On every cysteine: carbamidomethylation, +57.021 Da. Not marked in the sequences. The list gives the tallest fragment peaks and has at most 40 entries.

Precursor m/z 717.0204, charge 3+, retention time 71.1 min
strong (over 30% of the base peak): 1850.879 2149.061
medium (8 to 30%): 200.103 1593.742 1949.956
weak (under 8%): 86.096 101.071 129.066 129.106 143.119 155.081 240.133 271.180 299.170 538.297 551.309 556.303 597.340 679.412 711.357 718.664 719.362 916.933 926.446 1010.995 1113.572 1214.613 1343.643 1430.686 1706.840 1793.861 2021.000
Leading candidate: GAAVGSLYSETSESMKAYAVK
Certainty: 75%
Alternatives: GAAVGSLYSETAESM(ox)KAYAVK 25%
Neutral mass: 2148.039 Da
Explained peaks, assuming the first: 1850.879 (y17) | 2149.061 (precursor) | 1593.742 (y14) | 1949.956 (y18) | 200.103 (b3) | 1793.861 (y16) | 1430.686 (y13) | 1214.613 (y11) | 299.170 (b4) | 1706.840 (y15) | 719.362 (b8) | 1113.572 (y10) | 129.066 (b2) | 86.096 (Imm-L/I) | 1343.643 (y12) | 556.303 (b7) | 1010.995 (y19^2) | 711.357 (precursor-NH3^3) | 2021.000 (y19) | 916.933 (b18^2) | 679.412 (y6) | 101.071 (a2) | 551.309 (y5) | 538.297 (b7-H2O)

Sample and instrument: Taxonomy: Pseudomonas fluorescens. The peptides result from digestion with trypsin. Recorded on TripleTOF 6600.